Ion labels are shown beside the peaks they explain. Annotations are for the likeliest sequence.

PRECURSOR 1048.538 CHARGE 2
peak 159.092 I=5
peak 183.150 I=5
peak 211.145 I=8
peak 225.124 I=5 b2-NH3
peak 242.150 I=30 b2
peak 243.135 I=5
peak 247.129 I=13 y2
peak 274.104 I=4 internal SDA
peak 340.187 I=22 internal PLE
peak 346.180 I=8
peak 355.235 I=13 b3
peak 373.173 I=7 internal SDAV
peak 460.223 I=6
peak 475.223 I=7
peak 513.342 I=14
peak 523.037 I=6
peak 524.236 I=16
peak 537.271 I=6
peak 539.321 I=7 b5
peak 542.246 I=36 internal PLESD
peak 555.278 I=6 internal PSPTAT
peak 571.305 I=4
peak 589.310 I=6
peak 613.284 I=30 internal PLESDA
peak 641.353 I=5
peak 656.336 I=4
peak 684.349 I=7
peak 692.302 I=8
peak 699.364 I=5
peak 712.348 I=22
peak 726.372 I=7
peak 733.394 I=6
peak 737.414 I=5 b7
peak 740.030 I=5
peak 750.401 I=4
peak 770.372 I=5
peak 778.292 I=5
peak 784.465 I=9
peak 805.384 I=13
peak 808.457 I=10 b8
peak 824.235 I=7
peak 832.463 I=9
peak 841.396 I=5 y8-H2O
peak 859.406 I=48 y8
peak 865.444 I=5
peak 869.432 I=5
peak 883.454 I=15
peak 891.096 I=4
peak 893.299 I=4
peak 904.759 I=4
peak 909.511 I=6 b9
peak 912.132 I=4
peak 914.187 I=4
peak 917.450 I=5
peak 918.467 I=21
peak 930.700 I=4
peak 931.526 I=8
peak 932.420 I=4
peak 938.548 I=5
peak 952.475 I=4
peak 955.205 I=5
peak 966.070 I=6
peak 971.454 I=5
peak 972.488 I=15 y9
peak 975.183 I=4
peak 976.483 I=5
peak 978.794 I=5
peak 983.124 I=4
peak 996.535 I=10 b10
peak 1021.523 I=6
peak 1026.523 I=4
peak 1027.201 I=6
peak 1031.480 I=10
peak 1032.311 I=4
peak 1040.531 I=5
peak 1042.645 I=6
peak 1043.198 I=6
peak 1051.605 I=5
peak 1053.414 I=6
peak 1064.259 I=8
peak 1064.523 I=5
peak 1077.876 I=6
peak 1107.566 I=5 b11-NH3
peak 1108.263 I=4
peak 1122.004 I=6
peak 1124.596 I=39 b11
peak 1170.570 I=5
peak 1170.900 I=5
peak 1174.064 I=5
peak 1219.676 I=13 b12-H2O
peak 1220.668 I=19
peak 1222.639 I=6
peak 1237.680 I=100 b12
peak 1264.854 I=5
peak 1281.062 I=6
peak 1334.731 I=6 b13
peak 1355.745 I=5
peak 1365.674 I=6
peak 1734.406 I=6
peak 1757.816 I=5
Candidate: LQLPSPTATSQLPLESDAVE 99%
Molecular formula: C91H150N22O34 | Theoretical neutral mass: 2095.0685 Da | Backbone bonds with an ion: 11 of 19 | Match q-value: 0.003 | Source protein: Heterogeneous nuclear ribonucleoprotein K (HNRNPK, P61978) | Species: Homo sapiens | Neutral mass: 2095.061 Da | Order taken from the database: L1-Q2, P4-S5, P6-T7, L14-A18, V19-E20

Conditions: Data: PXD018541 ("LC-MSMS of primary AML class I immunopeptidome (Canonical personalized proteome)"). Source species: Homo sapiens. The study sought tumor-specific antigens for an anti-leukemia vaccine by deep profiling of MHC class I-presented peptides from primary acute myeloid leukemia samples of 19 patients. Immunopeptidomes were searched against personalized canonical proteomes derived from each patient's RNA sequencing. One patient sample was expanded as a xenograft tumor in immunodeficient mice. Experimental condition: material: xenograft tumor from NSG mouse; clinical group: acute myeloid leukemia; extract: MHC class I peptides. Enzyme field: none; sample not digested. Instrument for these spectra: Q Exactive HF.